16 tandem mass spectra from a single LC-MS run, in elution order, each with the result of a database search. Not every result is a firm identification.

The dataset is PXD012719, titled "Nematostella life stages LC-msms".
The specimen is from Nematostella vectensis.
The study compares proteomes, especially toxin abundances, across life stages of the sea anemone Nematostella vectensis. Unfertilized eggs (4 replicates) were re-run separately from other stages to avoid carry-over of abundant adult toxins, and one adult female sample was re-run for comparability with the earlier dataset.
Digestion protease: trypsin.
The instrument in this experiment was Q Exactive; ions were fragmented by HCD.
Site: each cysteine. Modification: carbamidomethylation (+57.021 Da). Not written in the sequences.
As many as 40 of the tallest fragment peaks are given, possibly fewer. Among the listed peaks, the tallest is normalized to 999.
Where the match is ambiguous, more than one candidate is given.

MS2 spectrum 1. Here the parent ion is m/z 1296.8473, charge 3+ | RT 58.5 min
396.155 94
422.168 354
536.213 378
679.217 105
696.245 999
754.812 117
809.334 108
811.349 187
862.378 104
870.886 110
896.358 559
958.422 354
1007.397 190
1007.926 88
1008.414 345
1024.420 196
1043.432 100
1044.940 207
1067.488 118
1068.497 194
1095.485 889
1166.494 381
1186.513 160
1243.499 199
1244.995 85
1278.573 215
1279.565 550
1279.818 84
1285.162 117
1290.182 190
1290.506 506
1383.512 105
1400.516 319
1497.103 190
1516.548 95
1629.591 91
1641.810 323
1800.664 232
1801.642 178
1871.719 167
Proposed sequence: YSYSVSDRHPSCSITCNAGNNDSCEQSICNCDK isolated at M+3
Est. probability: 85%
What each peak is:
mz,ion
422.168,y3 +CDK
536.213,y4 +N
696.245,y5 +C
809.334,y6 +I
896.358,y7 +S
1024.420,y8 +Q
1400.516,y11 +SCE
1629.591,y13 +ND
1800.664,y15 +GN
1871.719,y16 +A
958.422,b8
1095.485,b9 +H
1279.565,b11 +PS
870.886,b15++
1007.926,b17++ +CN
1043.432,b18++ +A
1243.499,b22++
679.217,y5-NH3
1007.397,y8-NH3
1383.512,y11-NH3
396.155,b3-H2O
754.812,b13-H2O++
811.349,b14-H2O++
862.378,b15-NH3++
1067.488,a9
1290.182,prec-NH3+++
1068.497,a9 isotope
1290.506,prec-NH3+++ isotope

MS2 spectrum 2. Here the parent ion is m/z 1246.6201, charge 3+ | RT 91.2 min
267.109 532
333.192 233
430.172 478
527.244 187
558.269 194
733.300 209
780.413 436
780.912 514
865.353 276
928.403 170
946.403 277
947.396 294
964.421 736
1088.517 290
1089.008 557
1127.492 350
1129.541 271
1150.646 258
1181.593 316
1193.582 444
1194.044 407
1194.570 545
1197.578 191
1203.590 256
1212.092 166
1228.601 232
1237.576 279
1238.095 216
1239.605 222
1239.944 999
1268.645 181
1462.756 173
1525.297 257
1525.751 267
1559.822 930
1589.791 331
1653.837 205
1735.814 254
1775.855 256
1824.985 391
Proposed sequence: EHYKEGDEIVICHVSELHPPALPHALATEEWK isolated at M+3
Est. probability: 60%
What each peak is:
mz,ion
333.192,y2 +WK
1181.593,y10
1462.756,y13 +PAL
1559.822,y14 +P
780.413,y14++
267.109,b2 +EH
430.172,b3 +Y
558.269,b4 +K
1088.517,b18++
1239.605,prec-H2O+++
1239.944,prec-NH3+++
780.912,y14++ isotope

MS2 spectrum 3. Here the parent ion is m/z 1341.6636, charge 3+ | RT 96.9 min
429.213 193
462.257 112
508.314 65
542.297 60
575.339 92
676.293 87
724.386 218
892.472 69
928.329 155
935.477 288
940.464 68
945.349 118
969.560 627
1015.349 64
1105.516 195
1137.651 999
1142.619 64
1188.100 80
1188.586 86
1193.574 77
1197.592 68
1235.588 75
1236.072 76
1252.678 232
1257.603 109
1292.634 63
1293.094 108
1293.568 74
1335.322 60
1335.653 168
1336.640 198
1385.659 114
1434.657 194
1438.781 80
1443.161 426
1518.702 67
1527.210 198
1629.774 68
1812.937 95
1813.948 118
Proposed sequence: IEWLQTQKDDEKDHLSENPYNSVDPAPPSIITDVK isolated at M+1
Est. probability: 90%
What each peak is:
mz,ion
462.257,y4
575.339,y5 +I
969.560,y9
1137.651,y11 +PA
1252.678,y12 +D
1438.781,y14 +SV
1812.937,y17 +PYN
429.213,b3 +IEW
542.297,b4 +L
1257.603,b10
1629.774,b13 +EKD
940.464,b15++ +HL
1105.516,b18++ +SEN
1235.588,b20++ +PY
1385.659,b23++ +NSV
1443.161,b24++ +D
1527.210,b26++ +PA
1188.100,y22-H2O++
1188.586,y22-NH3++
1434.657,b24-NH3++
1518.702,b26-NH3++
1335.322,prec-H2O+++
1335.653,prec-NH3+++
508.314,int PPSII
676.293,int PYNSVD
1813.948,y17 isotope

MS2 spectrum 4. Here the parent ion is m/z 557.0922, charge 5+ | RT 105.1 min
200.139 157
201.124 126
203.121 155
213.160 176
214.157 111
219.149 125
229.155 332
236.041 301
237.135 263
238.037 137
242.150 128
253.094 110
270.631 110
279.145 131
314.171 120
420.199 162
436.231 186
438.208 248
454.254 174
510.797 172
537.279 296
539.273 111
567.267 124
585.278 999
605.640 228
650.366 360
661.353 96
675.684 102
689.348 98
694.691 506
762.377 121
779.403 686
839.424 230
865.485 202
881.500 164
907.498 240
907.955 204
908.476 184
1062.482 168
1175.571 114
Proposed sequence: VHSNFLGPLHDLEANDLKELTFNR isolated at M+2
Est. probability: 99%
What each peak is:
mz,ion
436.231,y3 +FNR
537.279,y4 +T
650.366,y5 +L
779.403,y6 +E
907.498,y7 +K
454.254,y7++
510.797,y8++ +L
839.424,y14++
907.955,y15++ +H
605.640,y15+++
675.684,y17+++ +PL
694.691,y18+++ +G
237.135,b2 +VH
438.208,b4 +SN
585.278,b5 +F
762.377,y6-NH3
420.199,b4-H2O
567.267,b5-H2O
253.094,int HD
314.171,int LEA

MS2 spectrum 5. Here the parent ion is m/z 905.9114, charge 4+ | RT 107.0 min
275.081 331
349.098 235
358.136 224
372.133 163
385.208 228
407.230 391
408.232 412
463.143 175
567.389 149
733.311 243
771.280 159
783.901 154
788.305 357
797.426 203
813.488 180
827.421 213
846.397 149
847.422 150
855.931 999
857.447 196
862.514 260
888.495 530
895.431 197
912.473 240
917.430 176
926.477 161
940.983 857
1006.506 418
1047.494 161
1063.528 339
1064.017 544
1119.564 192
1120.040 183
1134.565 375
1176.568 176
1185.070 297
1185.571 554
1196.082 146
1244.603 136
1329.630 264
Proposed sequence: GMCNPDLSCTINQDMGLGSAFTIAHETGHNLGAK isolated at M+3
Est. probability: 65%
Other contenders: GMCNPDLSCTIN[Deamidated]QDMGLGSAFTIAHETGHNLGAK isolated at M+2 (20%)
A deamidated peptide is hard to tell from a heavier isotope of the unmodified one.
What each peak is (top candidate):
mz,ion
797.426,y8
926.477,y9 +E
1063.528,y10 +H
1134.565,y11 +A
783.901,y15++
827.421,y16++ +S
855.931,y17++ +G
912.473,y18++ +L
940.983,y19++ +G
1006.506,y20++ +M
1064.017,y21++ +D
1185.070,y23++ +NQ
349.098,b3 +GMC
463.143,b4 +N
788.305,b7 +PDL
847.422,y17-NH3++
771.280,b7-NH3
275.081,int CN
358.136,int NQD
372.133,int CNP
1185.571,y23++ isotope

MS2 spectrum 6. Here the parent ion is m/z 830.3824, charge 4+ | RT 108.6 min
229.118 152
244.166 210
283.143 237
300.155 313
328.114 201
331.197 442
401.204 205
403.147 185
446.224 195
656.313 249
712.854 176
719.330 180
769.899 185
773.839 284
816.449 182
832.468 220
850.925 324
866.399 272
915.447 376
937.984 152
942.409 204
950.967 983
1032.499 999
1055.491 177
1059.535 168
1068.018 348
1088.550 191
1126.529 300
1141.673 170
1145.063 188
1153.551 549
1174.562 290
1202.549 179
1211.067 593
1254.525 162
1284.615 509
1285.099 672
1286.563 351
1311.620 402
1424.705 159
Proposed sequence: AIDTEGYFDGNAYAEYLLHDQDEKIDSPK isolated at M+1
Est. probability: 99%
What each peak is:
mz,ion
244.166,y2 +PK
331.197,y3 +S
446.224,y4 +D
816.449,y7 +EKI
1059.535,y9 +QD
1174.562,y10 +D
1311.620,y11 +H
656.313,y11++
1424.705,y12 +L
712.854,y12++
850.925,y14++ +YL
915.447,y15++ +E
950.967,y16++ +A
1032.499,y17++ +Y
1068.018,y18++ +A
1153.551,y20++ +GN
1211.067,y21++ +D
300.155,b3 +AID
401.204,b4 +T
1254.525,b12
1202.549,y21-NH3++
229.118,int ID
403.147,int DTEG

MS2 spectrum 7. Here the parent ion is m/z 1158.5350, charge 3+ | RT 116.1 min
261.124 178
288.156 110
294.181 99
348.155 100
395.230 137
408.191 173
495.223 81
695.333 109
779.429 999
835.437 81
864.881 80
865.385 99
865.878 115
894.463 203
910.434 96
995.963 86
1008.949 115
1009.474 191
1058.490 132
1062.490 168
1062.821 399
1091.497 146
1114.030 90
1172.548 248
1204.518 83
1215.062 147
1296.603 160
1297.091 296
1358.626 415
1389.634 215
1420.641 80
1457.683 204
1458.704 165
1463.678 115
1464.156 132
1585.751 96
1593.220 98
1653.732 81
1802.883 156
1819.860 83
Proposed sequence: SLSPYFWYSDHVGNPHQVWYDDPSSLTFK isolated at M+1
Est. probability: 99%
What each peak is:
mz,ion
294.181,y2 +FK
395.230,y3 +T
779.429,y7
894.463,y8 +D
1009.474,y9 +D
1172.548,y10 +Y
1358.626,y11 +W
1457.683,y12 +V
1585.751,y13 +Q
1819.860,y15 +PH
910.434,y15++
995.963,y17++ +GN
1114.030,y19++ +HV
1215.062,y21++ +SD
1296.603,y22++ +Y
1389.634,y23++ +W
1593.220,y26++ +PYF
1062.490,y26+++
1091.497,y27+++ +S
288.156,b3 +SLS
695.333,b6 +PYF
1653.732,b14
261.124,int PY
348.155,int SPY
408.191,int PYF
495.223,int SPYF
1062.821,y26+++ isotope

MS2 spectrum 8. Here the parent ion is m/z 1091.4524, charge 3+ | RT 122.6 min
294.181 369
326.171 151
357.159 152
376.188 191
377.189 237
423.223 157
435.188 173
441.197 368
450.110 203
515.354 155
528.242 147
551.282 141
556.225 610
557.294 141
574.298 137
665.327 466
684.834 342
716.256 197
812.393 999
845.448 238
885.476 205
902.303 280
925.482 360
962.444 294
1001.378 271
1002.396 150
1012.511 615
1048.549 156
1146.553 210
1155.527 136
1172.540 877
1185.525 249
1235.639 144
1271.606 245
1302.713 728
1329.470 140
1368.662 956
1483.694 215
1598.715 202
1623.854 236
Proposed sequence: SYTTCECPTSCPDLDDPVCSIFNQEFK isolated at M+2
Est. probability: 99%
What each peak is:
mz,ion
294.181,y2 +FK
423.223,y3 +E
551.282,y4 +Q
665.327,y5 +N
812.393,y6 +F
925.482,y7 +I
1012.511,y8 +S
1172.540,y9 +C
1271.606,y10 +V
1368.662,y11 +P
684.834,y11++
1483.694,y12 +D
1598.715,y13 +D
962.444,y16++ +PDL
902.303,b7
435.188,b4-H2O
326.171,int PDL
357.159,int PVC
441.197,int PDLD
450.110,int CEC
556.225,int PDLDD

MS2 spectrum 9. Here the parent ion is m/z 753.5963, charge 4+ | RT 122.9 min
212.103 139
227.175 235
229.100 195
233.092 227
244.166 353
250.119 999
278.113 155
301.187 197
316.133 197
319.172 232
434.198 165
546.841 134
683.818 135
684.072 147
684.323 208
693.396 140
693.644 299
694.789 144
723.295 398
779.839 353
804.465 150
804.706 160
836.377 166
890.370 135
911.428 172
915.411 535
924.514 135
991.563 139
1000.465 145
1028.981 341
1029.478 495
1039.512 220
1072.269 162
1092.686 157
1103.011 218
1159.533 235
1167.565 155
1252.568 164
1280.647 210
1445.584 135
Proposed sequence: NYPMSVNFGGIGTIIGHEMTHGFDDSGR isolated at M+2
Est. probability: 90%
What each peak is:
mz,ion
319.172,y3 +SGR
434.198,y4 +D
890.370,y8
694.789,y12++
1445.584,y13 +G
723.295,y13++
779.839,y14++ +I
836.377,y15++ +I
915.411,y17++ +GT
1000.465,y19++ +GI
1028.981,y20++ +G
1159.533,y22++ +NF
911.428,y26+++
683.818,y26++++
278.113,b2 +NY
250.119,a2
227.175,int II
229.100,int PM
316.133,int PMS
684.072,y26++++ isotope
684.323,y26++++ 2nd isotope
1029.478,y20++ isotope

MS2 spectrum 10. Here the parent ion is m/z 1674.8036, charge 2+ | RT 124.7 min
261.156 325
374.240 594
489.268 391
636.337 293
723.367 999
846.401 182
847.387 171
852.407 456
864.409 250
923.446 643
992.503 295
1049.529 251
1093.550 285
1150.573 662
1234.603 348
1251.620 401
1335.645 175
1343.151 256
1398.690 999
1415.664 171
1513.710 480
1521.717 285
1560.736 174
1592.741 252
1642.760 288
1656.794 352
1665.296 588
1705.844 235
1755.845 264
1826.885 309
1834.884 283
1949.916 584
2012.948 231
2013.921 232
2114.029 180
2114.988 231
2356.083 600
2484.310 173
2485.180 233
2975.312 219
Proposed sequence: LNGSYESLKGGQTGEALEDFTGGLAESFDLNK isolated at M+1
Est. probability: 99%
What each peak is:
mz,ion
261.156,y2 +NK
374.240,y3 +L
489.268,y4 +D
636.337,y5 +F
723.367,y6 +S
852.407,y7 +E
923.446,y8 +A
1093.550,y10 +GL
1150.573,y11 +G
1251.620,y12 +T
1398.690,y13 +F
1513.710,y14 +D
1642.760,y15 +E
1755.845,y16 +L
1826.885,y17 +A
2012.948,y19 +GE
2356.083,y23
1560.736,y30++
864.409,b8
992.503,b9 +K
1049.529,b10 +G
1234.603,b12 +GQ
1335.645,b13 +T
1521.717,b15 +GE
1592.741,b16 +A
1705.844,b17 +L
1834.884,b18 +E
1949.916,b19 +D
846.401,b8-H2O
847.387,b8-NH3
1665.296,prec-H2O++

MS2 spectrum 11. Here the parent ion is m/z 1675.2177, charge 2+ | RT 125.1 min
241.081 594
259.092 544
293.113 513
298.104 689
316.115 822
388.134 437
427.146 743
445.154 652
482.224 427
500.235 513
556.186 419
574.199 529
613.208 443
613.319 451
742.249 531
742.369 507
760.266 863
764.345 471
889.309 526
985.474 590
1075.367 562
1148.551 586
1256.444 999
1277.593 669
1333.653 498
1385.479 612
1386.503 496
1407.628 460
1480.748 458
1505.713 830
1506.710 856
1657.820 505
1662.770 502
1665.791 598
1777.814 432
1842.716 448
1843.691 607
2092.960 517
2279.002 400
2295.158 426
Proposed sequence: EDLAALEKDYEEVGVDSVEGEGEEEEGEEY isolated at M+2
Est. probability: 85%
What each peak is:
mz,ion
1256.444,y11
1385.479,y12 +E
1842.716,y17
500.235,b5
613.319,b6 +L
742.369,b7 +E
985.474,b9 +KD
1148.551,b10 +Y
1277.593,b11 +E
1505.713,b13 +EV
293.113,y2-H2O
482.224,b5-H2O
298.104,int EGE-H2O
316.115,int EGE
388.134,int EEE
445.154,int EGEE
1506.710,b13 isotope

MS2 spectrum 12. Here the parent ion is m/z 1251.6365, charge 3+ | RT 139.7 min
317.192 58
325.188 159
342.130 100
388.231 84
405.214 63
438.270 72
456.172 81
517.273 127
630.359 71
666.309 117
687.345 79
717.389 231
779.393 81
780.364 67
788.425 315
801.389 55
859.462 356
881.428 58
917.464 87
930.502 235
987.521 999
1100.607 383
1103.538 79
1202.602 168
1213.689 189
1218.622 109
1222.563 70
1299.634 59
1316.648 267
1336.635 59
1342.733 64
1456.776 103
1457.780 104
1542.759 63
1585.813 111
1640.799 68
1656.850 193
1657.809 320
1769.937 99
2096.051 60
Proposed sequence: TAETLKGSEWVNPEDPNIIAENELLGAAASIEAAAR isolated at M+2
Est. probability: 85%
Other contenders: TAETLKGSEWVNPEDPN[Deamidated]IIAENELLGAAASIEAAAR isolated at M+1 (15%)
A deamidated peptide is hard to tell from a heavier isotope of the unmodified one.
What each peak is (top candidate):
mz,ion
317.192,y3 +AAR
388.231,y4 +A
517.273,y5 +E
630.359,y6 +I
717.389,y7 +S
859.462,y9 +AA
930.502,y10 +A
987.521,y11 +G
1100.607,y12 +L
1213.689,y13 +L
1342.733,y14 +E
1456.776,y15 +N
1585.813,y16 +E
1656.850,y17 +A
1769.937,y18 +I
917.464,b9
1103.538,b10 +W
1202.602,b11 +V
1316.648,b12 +N
1542.759,b14 +PE
1299.634,b12-NH3
325.188,int PNI
342.130,int PED
438.270,int PNII
456.172,int NPED
666.309,int PEDPNI
1457.780,y15 isotope

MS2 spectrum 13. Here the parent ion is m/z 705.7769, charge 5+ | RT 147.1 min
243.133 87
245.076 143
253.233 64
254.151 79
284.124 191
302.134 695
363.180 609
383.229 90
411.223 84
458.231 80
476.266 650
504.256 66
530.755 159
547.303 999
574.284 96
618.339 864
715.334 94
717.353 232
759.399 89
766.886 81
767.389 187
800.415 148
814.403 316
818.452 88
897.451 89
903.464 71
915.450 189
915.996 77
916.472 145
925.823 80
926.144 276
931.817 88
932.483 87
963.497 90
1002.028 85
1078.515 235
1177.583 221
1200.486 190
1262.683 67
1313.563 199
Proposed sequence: DTRPTSGVTYVQQVIDKLKELNYGSLAAIMGR isolated at M+1
Est. probability: 80%
Other contenders: DTRPTSGVTYVQQVIDKLKELN[Deamidated]YGSLAAIMGR (10%)
A deamidated peptide is hard to tell from a heavier isotope of the unmodified one.
What each peak is (top candidate):
mz,ion
363.180,y3 +MGR
476.266,y4 +I
547.303,y5 +A
618.339,y6 +A
818.452,y8 +SL
715.334,b7
814.403,b8 +V
915.450,b9 +T
458.231,b9++
1078.515,b10 +Y
1177.583,b11 +V
717.353,b13++ +QQ
766.886,b14++ +V
931.817,b25+++
530.755,b10-H2O++
243.133,int EL
767.389,b14++ isotope

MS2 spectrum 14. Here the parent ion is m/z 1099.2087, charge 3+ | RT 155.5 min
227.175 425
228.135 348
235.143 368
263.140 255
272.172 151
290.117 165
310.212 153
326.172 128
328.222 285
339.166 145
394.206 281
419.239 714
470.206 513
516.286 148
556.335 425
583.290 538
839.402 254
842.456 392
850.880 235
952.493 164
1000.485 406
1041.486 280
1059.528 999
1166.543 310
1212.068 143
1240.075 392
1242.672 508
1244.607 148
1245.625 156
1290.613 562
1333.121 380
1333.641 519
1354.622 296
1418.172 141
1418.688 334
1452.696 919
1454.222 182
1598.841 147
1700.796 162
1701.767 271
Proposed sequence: LITMGLGGEAYLNFIGNEFGHPEWLDFPR isolated at M+2
Est. probability: 90%
What each peak is:
mz,ion
272.172,y2 +PR
419.239,y3 +F
1059.528,y8
1700.796,y14
850.880,y14++
1333.121,y23++
1418.172,y25++ +GL
227.175,b2 +LI
328.222,b3 +T
516.286,b5 +MG
310.212,b3-H2O
228.135,int GLG
290.117,int TMG

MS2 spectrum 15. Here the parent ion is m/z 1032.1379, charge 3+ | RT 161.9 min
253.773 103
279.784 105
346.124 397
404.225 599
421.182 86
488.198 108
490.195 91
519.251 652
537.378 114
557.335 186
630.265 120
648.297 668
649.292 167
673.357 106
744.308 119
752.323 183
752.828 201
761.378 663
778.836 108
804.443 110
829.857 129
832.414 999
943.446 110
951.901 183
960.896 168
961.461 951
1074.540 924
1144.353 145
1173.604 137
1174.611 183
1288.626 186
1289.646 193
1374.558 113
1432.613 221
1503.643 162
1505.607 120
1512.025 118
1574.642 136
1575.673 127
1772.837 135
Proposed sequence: MATAADELHTDFEAATEDVIEALEDTQR isolated at M+2
Est. probability: 90%
What each peak is:
mz,ion
404.225,y3 +TQR
519.251,y4 +D
648.297,y5 +E
761.378,y6 +L
832.414,y7 +A
961.461,y8 +E
1074.540,y9 +I
1173.604,y10 +V
1288.626,y11 +D
1432.613,b13
1503.643,b14 +A
752.323,b14++
943.446,y8-H2O
778.836,b15-H2O++
346.124,int TED
752.828,b14++ isotope
1174.611,y10 isotope

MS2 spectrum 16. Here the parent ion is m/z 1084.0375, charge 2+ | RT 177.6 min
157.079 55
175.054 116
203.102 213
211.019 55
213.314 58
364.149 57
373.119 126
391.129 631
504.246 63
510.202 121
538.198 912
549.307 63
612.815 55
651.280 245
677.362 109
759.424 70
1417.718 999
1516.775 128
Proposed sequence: [Carbamyl]-MTDFLVPLCDAAIGAASLMK
Est. probability: 40%
What each peak is:
mz,ion
549.307,y5
677.362,y7 +GA
1417.718,y14
1516.775,y15 +V
175.054,b1 +[Carbamyl]-M
391.129,b3 +TD
538.198,b4 +F
651.280,b5 +L
373.119,b3-H2O
510.202,a4
364.149,int TDF